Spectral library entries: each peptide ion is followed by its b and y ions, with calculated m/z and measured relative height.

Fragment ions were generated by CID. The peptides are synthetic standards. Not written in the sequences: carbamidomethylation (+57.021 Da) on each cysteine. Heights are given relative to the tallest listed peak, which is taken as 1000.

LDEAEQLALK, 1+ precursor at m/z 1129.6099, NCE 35
331.234 20 y3
358.161 20 b3
429.198 100 b4
444.318 180 y4
558.241 60 b5
572.377 310 y5
686.299 220 b6
701.419 120 y6
772.456 270 y7
799.383 370 b7
870.420 910 b8
901.499 1000 y8
983.504 450 b9
1016.526 20 y9

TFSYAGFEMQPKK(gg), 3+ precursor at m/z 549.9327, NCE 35
243.655 40 y3²⁺
249.123 170 b2
261.156 30 y1
336.155 20 b3
373.205 70 y5²⁺
389.251 20 y2
437.726 20 y6²⁺
486.303 310 y3
499.219 20 b4
511.260 70 y7²⁺
539.771 230 y8²⁺
570.256 20 b5
575.290 150 y9²⁺
614.362 560 y4
627.277 50 b6
656.821 140 y10²⁺
700.337 1000 y11²⁺
745.403 60 y5
774.346 40 b7
874.445 20 y6
903.388 50 b8

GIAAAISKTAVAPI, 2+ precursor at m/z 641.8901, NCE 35
229.155 470 y2
242.150 10 b3
300.192 290 y3
313.187 20 b4
356.721 30 b8²⁺
384.224 60 b5
399.260 30 y4
442.764 10 b10²⁺
470.297 30 y5
492.298 60 b11²⁺
497.308 100 b6
521.319 10 y11²⁺
527.816 70 b12²⁺
556.837 40 y12²⁺
571.345 40 y6
576.343 150 b13²⁺
584.340 110 b7
613.379 110 y13²⁺
699.440 100 y7
712.435 40 b8
786.472 170 y8
813.483 40 b9
884.520 110 b10
899.556 80 y9
970.593 40 y10
983.588 680 b11
1041.630 20 y11
1054.625 1000 b12
1151.678 10 b13

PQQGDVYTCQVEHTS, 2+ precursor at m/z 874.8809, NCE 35
344.156 150 y3
354.177 70 b3
411.199 80 b4
430.682 20 y7²⁺
473.199 130 y4
481.206 20 y8²⁺
526.226 120 b5
562.737 10 y9²⁺
572.267 170 y5
612.272 20 y10²⁺
625.294 20 b6
669.785 20 y11²⁺
698.296 160 y12²⁺
700.326 180 y6
771.836 800 b13²⁺
788.357 40 b7
822.360 1000 b14²⁺
826.354 30 y14²⁺
860.357 420 y7
889.405 90 b8
961.404 10 y8
1049.436 60 b9
1177.494 120 b10
1276.563 350 b11
1405.605 530 b12

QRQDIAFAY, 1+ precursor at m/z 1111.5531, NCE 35
413.226 70 b3
528.253 1000 b4
584.308 20 y5
641.337 250 b5
712.374 130 b6
827.393 30 y7
859.442 240 b7
930.479 710 b8
983.495 80 y8

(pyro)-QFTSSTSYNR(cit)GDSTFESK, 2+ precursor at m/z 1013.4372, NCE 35
360.155 100 b3
363.187 60 y3
447.187 170 b4
510.256 160 y4
534.219 20 b5
571.260 20 y10²⁺
607.260 30 b11²⁺
611.304 160 y5
635.267 60 b6
652.791 30 y11²⁺
696.307 10 y12²⁺
698.336 400 y6
722.299 70 b7
746.831 20 y13²⁺
790.347 90 y14²⁺
813.362 110 y7
832.347 30 b15²⁺
833.863 260 y15²⁺
870.384 1000 y8
884.387 160 y16²⁺
885.362 140 b8
896.868 10 b16²⁺
940.384 50 b17²⁺
999.405 90 b9
1027.469 220 y9
1141.512 740 y10
1156.491 120 b10
1213.512 50 b11
1304.575 350 y11
1328.539 150 b12
1391.607 310 y12
1415.571 30 b13
1492.655 130 y13
1516.619 10 b14
1579.687 10 y14
1663.687 70 b15
1792.730 180 b16
1879.762 20 b17

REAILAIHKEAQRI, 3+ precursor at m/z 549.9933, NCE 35
288.203 18 y2
327.700 18 b6²⁺
372.722 127 y6²⁺
416.262 55 y3
441.251 563 y7²⁺
452.772 273 b8²⁺
470.272 91 b4
487.299 291 y4
497.793 55 y8²⁺
516.819 527 b9²⁺
533.312 55 y9²⁺
581.341 164 b10²⁺
583.356 109 b5
616.341 945 y5
654.393 400 b6
680.888 55 b12²⁺
681.914 55 y12²⁺
744.436 764 y6
746.436 109 y13²⁺
767.477 1000 b7
881.495 164 y7
904.536 164 b8